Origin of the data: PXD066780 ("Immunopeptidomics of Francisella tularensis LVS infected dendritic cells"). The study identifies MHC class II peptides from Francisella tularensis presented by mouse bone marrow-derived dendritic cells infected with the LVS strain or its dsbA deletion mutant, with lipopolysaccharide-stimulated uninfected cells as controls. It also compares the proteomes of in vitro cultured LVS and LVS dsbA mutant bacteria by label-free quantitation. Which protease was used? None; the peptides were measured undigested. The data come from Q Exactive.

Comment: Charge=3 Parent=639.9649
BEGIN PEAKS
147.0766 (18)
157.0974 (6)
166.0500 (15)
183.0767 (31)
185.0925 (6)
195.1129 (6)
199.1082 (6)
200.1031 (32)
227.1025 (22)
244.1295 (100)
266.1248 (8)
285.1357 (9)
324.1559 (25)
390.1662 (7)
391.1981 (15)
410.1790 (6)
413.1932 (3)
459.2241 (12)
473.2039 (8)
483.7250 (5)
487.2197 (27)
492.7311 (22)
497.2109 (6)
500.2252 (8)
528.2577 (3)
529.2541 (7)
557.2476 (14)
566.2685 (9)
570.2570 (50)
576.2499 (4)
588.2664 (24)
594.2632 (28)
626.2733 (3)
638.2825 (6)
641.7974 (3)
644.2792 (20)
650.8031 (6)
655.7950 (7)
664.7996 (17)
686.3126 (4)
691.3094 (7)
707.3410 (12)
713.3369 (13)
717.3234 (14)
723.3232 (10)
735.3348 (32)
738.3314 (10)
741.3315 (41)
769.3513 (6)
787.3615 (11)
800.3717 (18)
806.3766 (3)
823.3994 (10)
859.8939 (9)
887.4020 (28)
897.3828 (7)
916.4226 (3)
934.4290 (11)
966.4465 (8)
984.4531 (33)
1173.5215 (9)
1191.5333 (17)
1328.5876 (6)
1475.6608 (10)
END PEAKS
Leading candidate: AQPPEYTFPSGSGAHFPQ (confidence 0.98)
Mods: none
Elemental formula: C88H120N22O27
Calculated mass: 1916.8693 Da
Mass error: +1.8 ppm
Backbone bonds with an ion: 10 of 17
Precursor neutral mass: 1916.873 Da
Residues the ladder does not order: A1-Q2, P3-Y6, G11-A14
Fragment matches: 147.0766: y1+, 244.1295: y2+, 391.1981: y3+, 528.2577: y4+, 800.3717: y8+, 887.4020: y9+, 984.4531: y10+, 492.7311: y10++, 566.2685: y11++, 859.8939: y16++, 200.1031: b2+, 686.3126: b6+, 787.3615: b7+, 934.4290: b8+, 227.1025: y2-NH3+, 966.4465: y10-H2O+, 483.7250: y10-H2O++, 183.0767: b2-NH3+, 769.3513: b7-H2O+, 916.4226: b8-H2O+, 157.0974: internal PS-CO, 185.0925: internal PS, 195.1129: internal PP, 266.1248: internal GAH, 285.1357: internal HF, 324.1559: internal PPE, 390.1662: internal PEY, 413.1932: internal GAHF, 487.2197: internal PPEY, 588.2664: internal PPEYT, 638.2825: internal PEYTF, 735.3348: internal PPEYTF